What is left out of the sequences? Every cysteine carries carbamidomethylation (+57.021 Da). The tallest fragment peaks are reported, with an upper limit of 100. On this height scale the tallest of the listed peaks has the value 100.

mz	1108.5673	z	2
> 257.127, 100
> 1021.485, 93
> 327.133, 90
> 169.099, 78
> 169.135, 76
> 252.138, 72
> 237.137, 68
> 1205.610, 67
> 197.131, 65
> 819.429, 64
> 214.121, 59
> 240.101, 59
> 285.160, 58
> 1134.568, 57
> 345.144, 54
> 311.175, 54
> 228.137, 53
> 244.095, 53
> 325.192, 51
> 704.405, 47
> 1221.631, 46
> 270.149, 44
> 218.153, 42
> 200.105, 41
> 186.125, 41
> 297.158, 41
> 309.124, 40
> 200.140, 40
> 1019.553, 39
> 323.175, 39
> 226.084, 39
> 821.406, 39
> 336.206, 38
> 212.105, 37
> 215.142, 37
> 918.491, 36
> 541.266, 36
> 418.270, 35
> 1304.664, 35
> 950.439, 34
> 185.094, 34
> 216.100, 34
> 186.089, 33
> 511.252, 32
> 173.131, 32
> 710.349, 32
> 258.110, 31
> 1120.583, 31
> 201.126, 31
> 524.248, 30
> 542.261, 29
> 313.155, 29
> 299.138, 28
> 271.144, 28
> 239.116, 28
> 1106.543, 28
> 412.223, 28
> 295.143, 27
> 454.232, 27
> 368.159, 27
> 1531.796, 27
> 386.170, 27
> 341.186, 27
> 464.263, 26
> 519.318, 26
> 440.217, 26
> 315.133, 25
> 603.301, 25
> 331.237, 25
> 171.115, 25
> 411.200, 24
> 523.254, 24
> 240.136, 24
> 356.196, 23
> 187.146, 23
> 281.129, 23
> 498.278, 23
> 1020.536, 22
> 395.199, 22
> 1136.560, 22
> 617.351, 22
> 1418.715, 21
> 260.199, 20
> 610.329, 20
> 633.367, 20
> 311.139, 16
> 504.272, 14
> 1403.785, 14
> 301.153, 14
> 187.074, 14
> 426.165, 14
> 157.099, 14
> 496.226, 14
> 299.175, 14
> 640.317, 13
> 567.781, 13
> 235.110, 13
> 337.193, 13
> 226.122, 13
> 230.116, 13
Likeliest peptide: no confident match
Neutral mass: 2215.120 Da

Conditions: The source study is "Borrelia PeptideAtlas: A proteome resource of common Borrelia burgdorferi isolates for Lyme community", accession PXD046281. Derived from Borreliella burgdorferi. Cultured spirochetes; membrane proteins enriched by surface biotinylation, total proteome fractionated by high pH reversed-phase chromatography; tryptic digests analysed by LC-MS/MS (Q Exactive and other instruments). Conditions of this sample: strain: B31; time: stationary phase; method: Q Exactive.